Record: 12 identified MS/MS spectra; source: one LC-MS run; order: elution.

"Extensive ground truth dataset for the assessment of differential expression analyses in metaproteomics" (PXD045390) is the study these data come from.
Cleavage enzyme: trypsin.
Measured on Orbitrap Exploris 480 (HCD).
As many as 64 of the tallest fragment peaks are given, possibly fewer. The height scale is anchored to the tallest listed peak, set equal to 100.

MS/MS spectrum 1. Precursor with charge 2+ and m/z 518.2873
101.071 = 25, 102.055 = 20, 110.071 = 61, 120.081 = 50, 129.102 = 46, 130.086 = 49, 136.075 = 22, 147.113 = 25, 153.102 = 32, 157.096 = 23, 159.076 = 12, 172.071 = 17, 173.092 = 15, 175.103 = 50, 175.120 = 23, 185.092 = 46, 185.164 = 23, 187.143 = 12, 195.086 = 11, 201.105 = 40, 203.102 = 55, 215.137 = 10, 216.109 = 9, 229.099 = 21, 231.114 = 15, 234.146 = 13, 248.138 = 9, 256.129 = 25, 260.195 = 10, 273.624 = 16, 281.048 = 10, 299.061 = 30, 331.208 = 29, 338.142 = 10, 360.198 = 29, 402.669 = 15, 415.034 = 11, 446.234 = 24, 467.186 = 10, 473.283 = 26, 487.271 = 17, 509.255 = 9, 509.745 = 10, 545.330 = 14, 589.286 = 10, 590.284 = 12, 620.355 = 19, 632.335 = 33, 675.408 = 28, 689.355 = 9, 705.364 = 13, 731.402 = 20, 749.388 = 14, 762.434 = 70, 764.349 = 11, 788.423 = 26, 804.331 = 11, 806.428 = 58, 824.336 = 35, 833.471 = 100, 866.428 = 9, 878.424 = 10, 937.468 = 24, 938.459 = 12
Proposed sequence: TTASGGLTLSK (almost certain, 99%)
Modified residues: none; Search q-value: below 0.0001
Identified fragments:
y9: 833.471
y8: 762.434
b2: 203.102
y1-NH3: 130.086
b2-H2O: 185.092
y1-H2O: 129.102
y7: 675.408
y1: 147.113
b3-H2O: 256.129
y2: 234.146
b8: 689.355
Apparently also in the isolation window: HGVHDEEEFLGQR [z=3] - y1 175.120, b2 195.086, y3 360.198, y4 473.283, y5 620.355, y6 749.388, b7 804.331

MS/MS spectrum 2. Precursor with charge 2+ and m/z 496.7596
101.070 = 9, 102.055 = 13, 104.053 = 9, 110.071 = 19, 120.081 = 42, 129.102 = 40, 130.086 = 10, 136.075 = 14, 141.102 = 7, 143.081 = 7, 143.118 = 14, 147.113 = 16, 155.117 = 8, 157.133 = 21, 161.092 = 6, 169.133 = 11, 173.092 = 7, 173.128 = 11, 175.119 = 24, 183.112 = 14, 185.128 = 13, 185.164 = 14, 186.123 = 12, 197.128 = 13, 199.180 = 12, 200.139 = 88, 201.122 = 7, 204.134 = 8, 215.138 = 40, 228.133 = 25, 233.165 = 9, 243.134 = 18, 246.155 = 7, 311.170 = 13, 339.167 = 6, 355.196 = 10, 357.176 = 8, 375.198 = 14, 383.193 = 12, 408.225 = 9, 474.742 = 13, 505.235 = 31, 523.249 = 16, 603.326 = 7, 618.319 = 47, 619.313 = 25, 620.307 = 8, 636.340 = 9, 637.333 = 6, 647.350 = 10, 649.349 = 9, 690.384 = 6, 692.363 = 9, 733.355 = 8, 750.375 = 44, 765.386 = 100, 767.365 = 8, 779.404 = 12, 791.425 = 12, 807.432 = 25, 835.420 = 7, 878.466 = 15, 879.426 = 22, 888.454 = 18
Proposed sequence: LENIDGFGK (highly likely, 90%)
Modified residues: none; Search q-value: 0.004
Identified fragments:
y6-H2O: 618.319
y7: 750.375
imm(F): 120.081
a2: 215.138
y1-H2O: 129.102
y5-H2O: 505.235
y6-NH3: 619.313
y8: 879.426
b2: 243.134
y5: 523.249
y1: 147.113
imm(E): 102.055
y2-H2O: 186.123
y1-NH3: 130.086
y4: 408.225
y6: 636.340
b3: 357.176
y7-NH3: 733.355
y2: 204.134
b3-H2O: 339.167

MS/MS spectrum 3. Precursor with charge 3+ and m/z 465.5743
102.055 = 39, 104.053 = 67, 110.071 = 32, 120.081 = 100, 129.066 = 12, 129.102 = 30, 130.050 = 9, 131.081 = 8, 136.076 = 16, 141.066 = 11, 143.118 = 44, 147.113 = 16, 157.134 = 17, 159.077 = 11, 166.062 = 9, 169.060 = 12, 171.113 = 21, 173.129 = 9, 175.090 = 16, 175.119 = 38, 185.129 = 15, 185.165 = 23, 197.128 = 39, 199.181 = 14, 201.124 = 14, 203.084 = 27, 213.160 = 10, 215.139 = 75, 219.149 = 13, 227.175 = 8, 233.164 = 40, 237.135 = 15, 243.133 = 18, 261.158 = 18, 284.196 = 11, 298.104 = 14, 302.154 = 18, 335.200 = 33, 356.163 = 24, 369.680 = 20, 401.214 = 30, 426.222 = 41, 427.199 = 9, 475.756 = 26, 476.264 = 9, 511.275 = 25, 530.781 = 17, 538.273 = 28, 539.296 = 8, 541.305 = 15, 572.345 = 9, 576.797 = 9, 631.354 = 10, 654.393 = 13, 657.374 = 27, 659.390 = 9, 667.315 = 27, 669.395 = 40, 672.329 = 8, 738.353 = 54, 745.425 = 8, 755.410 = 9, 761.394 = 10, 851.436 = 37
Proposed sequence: EIMAVLAEHPER (almost certain, 99%)
Modified residues: none; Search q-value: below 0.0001
Identified fragments:
a2: 215.139
imm(M): 104.053
y6: 738.353
AV-CO internal: 143.118
y7++: 426.222
a1: 102.055
y1: 175.119
y7: 851.436
imm(H): 110.071
y3: 401.214
y4: 538.273
MA internal: 203.084
y5: 667.315
y8++: 475.756
y9++: 511.275
b3-H2O: 356.163
VL-CO internal: 185.165
AV internal: 171.113
y6++: 369.680
b2: 243.133
MAV internal: 302.154
LA-CO internal: 157.134
MA-CO internal: 175.090
LA internal: 185.129
AVL internal: 284.196
VL internal: 213.160
b4-H2O: 427.199
y10++: 576.797

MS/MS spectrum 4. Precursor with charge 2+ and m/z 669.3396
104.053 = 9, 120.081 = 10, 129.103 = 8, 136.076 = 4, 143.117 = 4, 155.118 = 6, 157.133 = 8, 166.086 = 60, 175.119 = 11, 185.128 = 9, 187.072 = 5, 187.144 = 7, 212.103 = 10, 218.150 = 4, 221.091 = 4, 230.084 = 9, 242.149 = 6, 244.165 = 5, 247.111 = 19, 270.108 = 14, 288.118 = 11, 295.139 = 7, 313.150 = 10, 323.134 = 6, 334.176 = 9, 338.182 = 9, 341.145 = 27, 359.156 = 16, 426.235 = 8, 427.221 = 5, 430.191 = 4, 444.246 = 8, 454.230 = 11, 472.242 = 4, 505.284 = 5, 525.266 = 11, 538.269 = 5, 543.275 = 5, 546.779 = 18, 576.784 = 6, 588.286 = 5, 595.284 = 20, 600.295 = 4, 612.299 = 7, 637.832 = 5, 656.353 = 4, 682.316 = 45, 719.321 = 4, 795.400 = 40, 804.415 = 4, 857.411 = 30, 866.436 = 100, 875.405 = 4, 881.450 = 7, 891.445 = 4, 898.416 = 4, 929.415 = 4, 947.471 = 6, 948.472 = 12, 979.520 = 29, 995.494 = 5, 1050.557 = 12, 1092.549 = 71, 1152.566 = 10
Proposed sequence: EGTAIALSGAEYR (almost certain, 99%)
Modified residues: none; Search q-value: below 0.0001
Identified fragments:
y8: 866.436
y6: 682.316
y7: 795.400
y9: 979.520
b4-H2O: 341.145
y5: 595.284
b4: 359.156
b3-H2O: 270.108
y10: 1050.557
y1: 175.119
b6-H2O: 525.266
b5-H2O: 454.230
b3: 288.118
y2: 338.182
AI internal: 185.128
a5: 444.246
AI-CO internal: 157.133
b6: 543.275
b2: 187.072
b5: 472.242
imm(Y): 136.076

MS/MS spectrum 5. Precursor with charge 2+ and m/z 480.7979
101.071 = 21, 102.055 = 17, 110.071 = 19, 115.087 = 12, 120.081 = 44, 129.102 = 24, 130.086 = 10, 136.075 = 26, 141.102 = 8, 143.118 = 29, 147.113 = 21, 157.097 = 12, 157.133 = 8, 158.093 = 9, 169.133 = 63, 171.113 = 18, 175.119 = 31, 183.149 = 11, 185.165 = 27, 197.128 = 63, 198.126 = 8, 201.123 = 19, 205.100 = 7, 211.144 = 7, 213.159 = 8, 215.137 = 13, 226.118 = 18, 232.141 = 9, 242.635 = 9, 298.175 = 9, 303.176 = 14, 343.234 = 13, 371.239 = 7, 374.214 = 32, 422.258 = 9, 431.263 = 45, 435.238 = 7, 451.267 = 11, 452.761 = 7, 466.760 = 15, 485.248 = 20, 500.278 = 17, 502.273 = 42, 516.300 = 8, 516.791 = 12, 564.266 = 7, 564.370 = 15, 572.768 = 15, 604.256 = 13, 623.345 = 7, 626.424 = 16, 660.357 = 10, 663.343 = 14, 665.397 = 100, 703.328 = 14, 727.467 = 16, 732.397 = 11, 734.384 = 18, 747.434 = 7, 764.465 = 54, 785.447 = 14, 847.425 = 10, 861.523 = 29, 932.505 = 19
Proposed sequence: VPVTLLYR (almost certain, 99%)
Modified residues: none; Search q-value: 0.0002
Identified fragments:
y5: 665.397
b2: 197.128
a2: 169.133
y6: 764.465
y7++: 431.263
y1: 175.119
y7: 861.523
imm(Y): 136.075
y3: 451.267
y7-H2O++: 422.258
y1-NH3: 158.093
PVT internal: 298.175
y6-NH3: 747.434
Apparently also in the isolation window: IVHAHGGLFVVDAVQAAGR [z=4] - b2 213.159, y2 232.141, y3 303.176, y4 374.214, y5 502.273, b9 932.505

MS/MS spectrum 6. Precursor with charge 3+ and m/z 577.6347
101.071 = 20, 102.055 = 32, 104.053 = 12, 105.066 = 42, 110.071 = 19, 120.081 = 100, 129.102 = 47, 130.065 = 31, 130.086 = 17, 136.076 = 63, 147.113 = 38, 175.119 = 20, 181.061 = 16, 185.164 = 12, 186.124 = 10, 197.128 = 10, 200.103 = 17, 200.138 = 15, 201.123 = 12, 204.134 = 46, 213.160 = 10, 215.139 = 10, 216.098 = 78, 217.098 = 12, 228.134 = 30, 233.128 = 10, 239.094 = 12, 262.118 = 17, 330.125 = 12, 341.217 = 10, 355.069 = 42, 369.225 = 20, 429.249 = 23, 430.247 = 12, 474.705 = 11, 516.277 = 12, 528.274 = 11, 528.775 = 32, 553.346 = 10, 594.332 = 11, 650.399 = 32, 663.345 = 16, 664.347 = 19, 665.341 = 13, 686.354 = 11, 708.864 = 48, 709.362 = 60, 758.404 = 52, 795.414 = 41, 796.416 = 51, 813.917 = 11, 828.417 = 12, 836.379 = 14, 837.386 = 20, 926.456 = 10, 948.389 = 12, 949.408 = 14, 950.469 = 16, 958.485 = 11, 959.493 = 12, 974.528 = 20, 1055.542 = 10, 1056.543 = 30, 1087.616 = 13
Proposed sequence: SQVDDVLGEIRETAAK (highly likely, 90%)
Modified residues: none; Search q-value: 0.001
Identified fragments:
b2: 216.098
y13++ isotope: 709.362
y14++: 758.404
y13++: 708.864
y1-H2O: 129.102
y1: 147.113
imm(E): 102.055
imm(Q): 101.071
y9: 974.528
y1-NH3: 130.086
y2-H2O: 200.138
y10: 1087.616
y2-NH3: 201.123
b2 isotope: 217.098
y15-NH3++: 813.917

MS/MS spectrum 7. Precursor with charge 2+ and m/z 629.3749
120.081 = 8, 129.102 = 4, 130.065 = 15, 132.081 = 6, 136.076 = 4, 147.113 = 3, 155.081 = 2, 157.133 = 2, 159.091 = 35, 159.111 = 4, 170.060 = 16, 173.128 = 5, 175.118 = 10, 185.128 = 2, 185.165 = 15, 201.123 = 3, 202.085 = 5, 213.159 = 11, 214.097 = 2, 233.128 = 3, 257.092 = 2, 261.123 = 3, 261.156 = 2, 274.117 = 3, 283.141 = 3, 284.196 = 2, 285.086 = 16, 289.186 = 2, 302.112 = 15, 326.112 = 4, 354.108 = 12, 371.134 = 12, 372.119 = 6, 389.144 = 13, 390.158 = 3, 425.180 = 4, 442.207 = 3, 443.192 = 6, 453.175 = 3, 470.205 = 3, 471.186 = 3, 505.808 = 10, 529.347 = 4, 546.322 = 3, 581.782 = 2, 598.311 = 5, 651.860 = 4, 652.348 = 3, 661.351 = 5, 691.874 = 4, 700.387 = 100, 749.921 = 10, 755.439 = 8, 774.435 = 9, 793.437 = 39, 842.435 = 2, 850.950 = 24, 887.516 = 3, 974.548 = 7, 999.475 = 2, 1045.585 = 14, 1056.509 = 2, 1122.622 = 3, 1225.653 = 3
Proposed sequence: VLASLLDSGIAAK (highly likely, 90%)
Modified residues: none; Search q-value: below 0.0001
Identified fragments:
a2: 185.165
y11: 1045.585
b2: 213.159
y8: 774.435
y10: 974.548
y7: 661.351
y1-H2O: 129.102
y9: 887.516
y2-NH3: 201.123
y1: 147.113
y6: 546.322
y3: 289.186
b3: 284.196

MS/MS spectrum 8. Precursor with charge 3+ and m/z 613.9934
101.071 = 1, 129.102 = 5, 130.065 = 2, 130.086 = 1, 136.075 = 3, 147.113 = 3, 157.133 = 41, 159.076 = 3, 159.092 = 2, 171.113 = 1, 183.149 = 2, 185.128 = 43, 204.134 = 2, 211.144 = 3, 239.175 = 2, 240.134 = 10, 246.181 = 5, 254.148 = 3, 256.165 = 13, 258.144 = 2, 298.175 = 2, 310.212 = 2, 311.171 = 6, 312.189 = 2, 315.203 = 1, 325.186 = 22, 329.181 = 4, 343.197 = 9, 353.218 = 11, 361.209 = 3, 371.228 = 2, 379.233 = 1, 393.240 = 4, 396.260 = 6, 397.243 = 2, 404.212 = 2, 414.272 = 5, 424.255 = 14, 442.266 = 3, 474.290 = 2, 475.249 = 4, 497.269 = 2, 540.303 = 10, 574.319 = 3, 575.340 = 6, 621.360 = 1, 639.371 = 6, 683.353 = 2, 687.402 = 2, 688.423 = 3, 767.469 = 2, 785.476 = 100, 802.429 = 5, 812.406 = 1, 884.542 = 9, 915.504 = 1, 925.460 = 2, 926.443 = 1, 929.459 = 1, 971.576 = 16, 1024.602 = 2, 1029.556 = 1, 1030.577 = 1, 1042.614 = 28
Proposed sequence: DGKPVWQNLDLVAAEGK (highly likely, 90%)
Modified residues: none; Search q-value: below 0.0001
Identified fragments:
b5-H2O++: 240.134
y8: 802.429
y1-H2O: 129.102
y5: 475.249
y6: 574.319
y1: 147.113
y7: 687.402
b5: 497.269
imm(W): 159.092
y2: 204.134
b8: 925.460
b6: 683.353
y4: 404.212
imm(Q): 101.071
y9: 915.504
y10: 1029.556
y1-NH3: 130.086
Apparently also in the isolation window: ALASVPITLDVK [z=2] - b2 185.128, y2 246.181, b3 256.165, b4 343.197, y3 361.209, b5 442.266, y4 474.290, y5 575.340, y6 688.423, y7 785.476, y8 884.542, y9 971.576, y10 1042.614

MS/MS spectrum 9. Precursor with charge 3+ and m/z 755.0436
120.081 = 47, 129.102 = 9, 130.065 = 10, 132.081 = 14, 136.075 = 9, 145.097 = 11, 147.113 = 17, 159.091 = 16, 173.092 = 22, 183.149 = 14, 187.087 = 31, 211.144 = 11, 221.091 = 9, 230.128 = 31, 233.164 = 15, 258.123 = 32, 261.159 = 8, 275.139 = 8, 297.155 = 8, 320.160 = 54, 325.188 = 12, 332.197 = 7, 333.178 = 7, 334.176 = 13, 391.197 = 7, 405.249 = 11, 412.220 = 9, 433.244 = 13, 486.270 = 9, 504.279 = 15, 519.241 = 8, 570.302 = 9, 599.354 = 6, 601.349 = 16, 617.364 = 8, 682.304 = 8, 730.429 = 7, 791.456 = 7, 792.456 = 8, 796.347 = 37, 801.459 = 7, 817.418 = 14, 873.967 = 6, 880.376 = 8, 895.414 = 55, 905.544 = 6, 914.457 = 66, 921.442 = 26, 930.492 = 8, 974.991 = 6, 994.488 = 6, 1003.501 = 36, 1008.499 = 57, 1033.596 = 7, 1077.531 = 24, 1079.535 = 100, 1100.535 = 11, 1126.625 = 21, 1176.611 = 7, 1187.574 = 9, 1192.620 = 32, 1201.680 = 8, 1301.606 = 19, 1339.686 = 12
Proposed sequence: AWGSDIGPDHTPVEAGLGWAVK (highly likely, 90%)
Modified residues: none; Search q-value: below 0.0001
Identified fragments:
y20++: 1003.501
b2: 258.123
a2: 230.128
y11: 1126.625
y1: 147.113
imm(W): 159.091
y16++: 817.418
y4-NH3: 486.270
y1-H2O: 129.102
y8: 801.459
y7: 730.429
y20-H2O++: 994.488
y17++: 873.967
y19++: 974.991
Apparently also in the isolation window: YGIVGVGEAIGDGFR [z=2] - b2 221.091, b3 334.176, b4 433.244, y9 921.442, y11 1077.531

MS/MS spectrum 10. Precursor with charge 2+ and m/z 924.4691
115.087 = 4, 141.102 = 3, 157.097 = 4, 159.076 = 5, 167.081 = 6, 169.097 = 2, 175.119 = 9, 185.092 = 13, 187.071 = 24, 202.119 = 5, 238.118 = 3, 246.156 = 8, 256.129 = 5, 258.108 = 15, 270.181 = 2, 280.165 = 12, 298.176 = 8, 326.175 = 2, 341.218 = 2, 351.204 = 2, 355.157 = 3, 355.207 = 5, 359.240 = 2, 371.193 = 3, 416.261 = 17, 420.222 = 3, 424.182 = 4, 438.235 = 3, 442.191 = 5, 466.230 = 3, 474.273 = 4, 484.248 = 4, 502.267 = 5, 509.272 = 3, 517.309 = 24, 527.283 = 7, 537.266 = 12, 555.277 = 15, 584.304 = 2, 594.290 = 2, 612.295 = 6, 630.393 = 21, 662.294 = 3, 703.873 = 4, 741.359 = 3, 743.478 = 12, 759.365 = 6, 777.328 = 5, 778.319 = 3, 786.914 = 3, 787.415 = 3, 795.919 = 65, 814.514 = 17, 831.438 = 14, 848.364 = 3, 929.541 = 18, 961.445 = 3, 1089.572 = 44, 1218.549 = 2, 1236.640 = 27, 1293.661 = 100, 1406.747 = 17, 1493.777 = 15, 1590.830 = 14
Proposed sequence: GEAPSLGFC(cam)DALLTGLAR (almost certain, 99%)
Modified residues: carbamidomethylation on C9; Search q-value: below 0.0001
Identified fragments:
y12: 1293.661
y15++: 795.919
y10: 1089.572
y11: 1236.640
y5: 517.309
b2: 187.071
y6: 630.393
y9: 929.541
y13: 1406.747
y8: 814.514
y4: 416.261
b6: 555.277
y14: 1493.777
b3: 258.108
y15: 1590.830
y16++: 831.438
PS internal: 185.092
PSL-H2O internal: 280.165
b6-H2O: 537.266
y7: 743.478
y1: 175.119
y2: 246.156
PSL internal: 298.176
a6: 527.283
b8: 759.365
PS-H2O internal: 167.081
b7: 612.295
APS internal: 256.129
a2: 159.076
PSLGF internal: 502.267
b5: 442.191
PS-CO internal: 157.097
y13++: 703.873
b5-H2O: 424.182
y15-H2O++ isotope: 787.415
y15-H2O++: 786.914
b4: 355.157
APS-H2O internal: 238.118
AP-CO internal: 141.102
PSLGFC(cam) internal: 662.294
b8-H2O: 741.359
AP internal: 169.097
b7-H2O: 594.290
a7: 584.304
y3: 359.240
b12: 1218.549

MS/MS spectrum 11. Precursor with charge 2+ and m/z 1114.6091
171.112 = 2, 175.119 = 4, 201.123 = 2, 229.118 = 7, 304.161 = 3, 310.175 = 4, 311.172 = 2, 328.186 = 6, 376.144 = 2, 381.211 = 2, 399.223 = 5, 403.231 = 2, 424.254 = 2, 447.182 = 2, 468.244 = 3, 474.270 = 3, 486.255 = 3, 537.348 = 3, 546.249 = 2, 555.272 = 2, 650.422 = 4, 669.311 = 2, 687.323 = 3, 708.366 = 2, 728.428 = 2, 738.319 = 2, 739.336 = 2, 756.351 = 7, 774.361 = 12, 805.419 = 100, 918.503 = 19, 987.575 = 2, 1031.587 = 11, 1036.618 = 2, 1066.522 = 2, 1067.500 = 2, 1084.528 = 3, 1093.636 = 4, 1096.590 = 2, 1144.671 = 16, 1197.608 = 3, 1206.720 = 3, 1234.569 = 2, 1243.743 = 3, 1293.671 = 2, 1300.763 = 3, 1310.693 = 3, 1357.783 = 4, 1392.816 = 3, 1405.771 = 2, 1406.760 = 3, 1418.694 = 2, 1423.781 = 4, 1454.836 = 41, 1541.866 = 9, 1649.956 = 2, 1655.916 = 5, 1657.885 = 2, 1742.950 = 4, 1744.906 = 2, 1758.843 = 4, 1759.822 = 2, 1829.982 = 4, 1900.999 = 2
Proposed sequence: EVVASSNSPGGVLLIPSFAVER (highly likely, 90%)
Modified residues: none; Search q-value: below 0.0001
Identified fragments:
y7: 805.419
y14: 1454.836
y8: 918.503
y10: 1144.671
b8: 774.361
y9: 1031.587
y15: 1541.866
b2: 229.118
b8-H2O: 756.351
b3: 328.186
b4: 399.223
y16: 1655.916
y17: 1742.950
b15: 1423.781
y18: 1829.982
b3-H2O: 310.175
y13: 1357.783
y1: 175.119
y4: 474.270
b5: 486.255
b12: 1084.528
y12: 1300.763
b14: 1310.693
b15-NH3: 1406.760
y11: 1243.743
b5-H2O: 468.244
b7: 687.323
b13: 1197.608
y2: 304.161
a2: 201.123
b6-H2O: 555.272
b4-H2O: 381.211
SSNS internal: 376.144
y6: 708.366
y3: 403.231
PGGV internal: 311.172
PGGVL internal: 424.254
b15-H2O: 1405.771
b12-NH3: 1067.500
b12-H2O: 1066.522
b14-NH3: 1293.671
y19: 1900.999
VA internal: 171.112

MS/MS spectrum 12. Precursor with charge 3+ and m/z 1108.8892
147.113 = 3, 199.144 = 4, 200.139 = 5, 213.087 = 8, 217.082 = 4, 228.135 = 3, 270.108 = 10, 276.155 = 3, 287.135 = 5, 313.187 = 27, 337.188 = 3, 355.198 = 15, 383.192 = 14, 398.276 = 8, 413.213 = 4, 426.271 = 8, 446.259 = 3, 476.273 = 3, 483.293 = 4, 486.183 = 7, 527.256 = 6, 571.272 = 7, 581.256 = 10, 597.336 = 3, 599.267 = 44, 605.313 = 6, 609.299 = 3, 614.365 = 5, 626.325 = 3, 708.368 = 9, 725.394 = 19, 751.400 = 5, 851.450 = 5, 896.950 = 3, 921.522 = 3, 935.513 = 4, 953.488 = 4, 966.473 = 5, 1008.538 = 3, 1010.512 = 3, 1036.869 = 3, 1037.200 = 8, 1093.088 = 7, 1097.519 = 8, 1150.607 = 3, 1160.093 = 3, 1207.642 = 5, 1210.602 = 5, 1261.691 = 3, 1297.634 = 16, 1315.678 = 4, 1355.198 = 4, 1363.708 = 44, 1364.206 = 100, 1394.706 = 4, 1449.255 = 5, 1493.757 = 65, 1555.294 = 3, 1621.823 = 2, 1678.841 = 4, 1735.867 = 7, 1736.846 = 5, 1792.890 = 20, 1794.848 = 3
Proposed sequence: TDPDGLPSEIDGLQGRPEADNLVAIYAALADK (highly likely, 90%)
Modified residues: none; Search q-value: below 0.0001
Identified fragments:
y26++ isotope: 1364.206
y26++: 1363.708
b6: 599.267
GLPS internal: 355.198
PDGL internal: 383.192
b6-H2O: 581.256
PDG internal: 270.108
y30+++ isotope: 1037.200
y21++: 1093.088
a6: 571.272
b5: 486.183
y7: 751.400
y26-NH3++: 1355.198
y9: 935.513
b2: 217.082
y30+++: 1036.869
y22++: 1150.607
y4: 446.259
y12: 1261.691
y1: 147.113
Apparently also in the isolation window: VVNIGGGQPVSLMDFVETVEK [z=2] - b2 199.144, y2 276.155, b3 313.187, b4 426.271, y4 476.273, b5 483.293, b7 597.336, y5 605.313, b8 725.394, y7 851.450, b10 921.522, y8 966.473, y9 1097.519, y10 1210.602, y11 1297.634, y13 1493.757, y14 1621.823, y15 1678.841, y16 1735.867, y17 1792.890